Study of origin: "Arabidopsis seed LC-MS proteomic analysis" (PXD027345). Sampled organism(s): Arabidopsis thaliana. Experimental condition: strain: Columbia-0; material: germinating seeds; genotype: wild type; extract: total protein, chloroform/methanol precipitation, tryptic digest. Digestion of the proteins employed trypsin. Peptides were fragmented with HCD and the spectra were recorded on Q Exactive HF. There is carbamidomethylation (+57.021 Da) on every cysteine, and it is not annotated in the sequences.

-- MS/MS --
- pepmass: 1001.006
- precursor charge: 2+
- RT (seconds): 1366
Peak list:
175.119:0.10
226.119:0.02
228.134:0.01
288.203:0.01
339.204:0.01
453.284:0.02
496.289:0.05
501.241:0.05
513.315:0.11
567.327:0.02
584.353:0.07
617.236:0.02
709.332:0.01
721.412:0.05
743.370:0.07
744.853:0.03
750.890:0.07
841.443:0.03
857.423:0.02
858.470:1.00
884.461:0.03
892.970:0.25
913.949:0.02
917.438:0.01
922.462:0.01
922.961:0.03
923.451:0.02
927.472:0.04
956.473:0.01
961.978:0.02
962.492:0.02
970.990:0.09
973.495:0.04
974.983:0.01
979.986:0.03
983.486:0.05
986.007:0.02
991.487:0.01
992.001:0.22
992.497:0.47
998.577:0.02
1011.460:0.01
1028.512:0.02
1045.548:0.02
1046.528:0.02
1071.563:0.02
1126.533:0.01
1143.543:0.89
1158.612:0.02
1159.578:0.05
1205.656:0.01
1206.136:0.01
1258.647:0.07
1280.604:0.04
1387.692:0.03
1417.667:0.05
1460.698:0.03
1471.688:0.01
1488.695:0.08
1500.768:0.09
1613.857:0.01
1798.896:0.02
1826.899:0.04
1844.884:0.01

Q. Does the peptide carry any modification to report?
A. No.

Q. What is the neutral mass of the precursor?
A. By the relation M = (m/z − 1.00728) × 2, M is 1999.997 Da.

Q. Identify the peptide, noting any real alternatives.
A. SEAGRIEVWDHHAPQLR, probability 0.99

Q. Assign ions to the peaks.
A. y1+ at 175.119, y2+ at 288.203, y4+ at 513.315, y5+ at 584.353, y6+ at 721.412, y7+ at 858.470, y8+ at 973.495, y9+ at 1159.578, y10+ at 1258.647, y11+ at 1387.692, y12+ at 1500.768, y12++ at 750.890, y15++ at 892.970, b5+ at 501.241, b7+ at 743.370, b9+ at 1028.512, b10+ at 1143.543, b11+ at 1280.604, b12+ at 1417.667, b12++ at 709.332, b13+ at 1488.695, b13++ at 744.853, b16+ at 1826.899, b16++ at 913.949, y4-NH3+ at 496.289, y5-NH3+ at 567.327, y7-NH3+ at 841.443, y8-NH3+ at 956.473, y15-NH3++ at 884.461, b13-NH3+ at 1471.688, a13+ at 1460.698, a16+ at 1798.896, prec-H2O++ at 992.001, prec-NH3++ at 992.497, PQ internal at 226.119, PQL internal at 339.204

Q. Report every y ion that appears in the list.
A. y1, y2, y4, y5, y6, y7, y8, y9, y10, y11, y12 and y15.